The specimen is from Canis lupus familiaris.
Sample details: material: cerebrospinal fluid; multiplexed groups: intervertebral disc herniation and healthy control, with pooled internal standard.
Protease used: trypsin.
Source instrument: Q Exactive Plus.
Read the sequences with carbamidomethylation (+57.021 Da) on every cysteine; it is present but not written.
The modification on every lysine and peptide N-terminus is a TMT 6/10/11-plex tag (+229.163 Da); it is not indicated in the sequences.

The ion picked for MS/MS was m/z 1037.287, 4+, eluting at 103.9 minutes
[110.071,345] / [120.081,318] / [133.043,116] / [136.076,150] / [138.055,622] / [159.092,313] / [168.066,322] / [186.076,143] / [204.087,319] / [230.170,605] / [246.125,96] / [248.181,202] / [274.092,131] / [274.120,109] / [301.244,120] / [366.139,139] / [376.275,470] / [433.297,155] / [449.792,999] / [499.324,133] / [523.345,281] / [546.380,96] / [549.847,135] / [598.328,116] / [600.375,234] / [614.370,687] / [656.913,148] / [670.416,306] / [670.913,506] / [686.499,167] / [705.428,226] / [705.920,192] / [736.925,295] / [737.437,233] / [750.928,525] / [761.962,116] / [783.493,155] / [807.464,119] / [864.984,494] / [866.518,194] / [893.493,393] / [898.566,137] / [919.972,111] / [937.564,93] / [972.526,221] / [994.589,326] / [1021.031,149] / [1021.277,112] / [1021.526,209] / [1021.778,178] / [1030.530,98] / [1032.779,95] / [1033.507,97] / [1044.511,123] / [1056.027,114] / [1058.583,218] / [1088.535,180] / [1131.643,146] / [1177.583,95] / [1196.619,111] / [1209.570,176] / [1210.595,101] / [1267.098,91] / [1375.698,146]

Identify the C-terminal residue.
Lysine, K.

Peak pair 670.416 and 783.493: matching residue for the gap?
Taking the difference yields 113.077, in agreement with leucine or isoleucine (L/I), residue mass 113.084.

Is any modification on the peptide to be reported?
Yes, as follows: oxidation on M26.

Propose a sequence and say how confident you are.
VKPDVTELCLDGWSFDATTLDEHGAM[+15.9949]LFFK
Probability: 99%

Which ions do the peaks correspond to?
ion	m/z
imm. H	110.071
imm. F	120.081
imm. C(cam)	133.043
imm. W	159.092
whole tag	230.170
int(LC-CO)	246.125
int(LC)	274.120
a(1)	301.244
y(1)	376.275
b(4)^2	449.792
b(5)^2	499.324
y(2)	523.345
b(6)^2	549.847
y(8)^2	598.328
b(7)^2	614.370
y(3)	670.416
b(8)^2	670.913
b(2)	686.499
b(9)^2	750.928
y(4)	783.493
b(10)^2	807.464
b(11)^2	864.984
b(12)^2	893.493
b(4)	898.566
y(6)-CH4SO	937.564
y(7)-CH4SO	994.589
b(14)-H2O^2	1021.031
precursor-CH4SO^4	1021.277
b(14)-NH3^2	1021.526
precursor-H2O^4	1032.779
y(16)^2	1044.511
y(7)	1058.583
y(8)-CH4SO	1131.643
y(19)-CH4SO^2	1177.583
b(17)^2	1196.619
y(19)^2	1209.570
y(20)^2	1267.098

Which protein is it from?
Hemopexin (HPX, A0A8C0T7L3), residues 38 to 67; it is shared, with other genes numbering 1.

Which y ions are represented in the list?
y1, y2, y3, y4, y7, y8, y16, y19 and y20.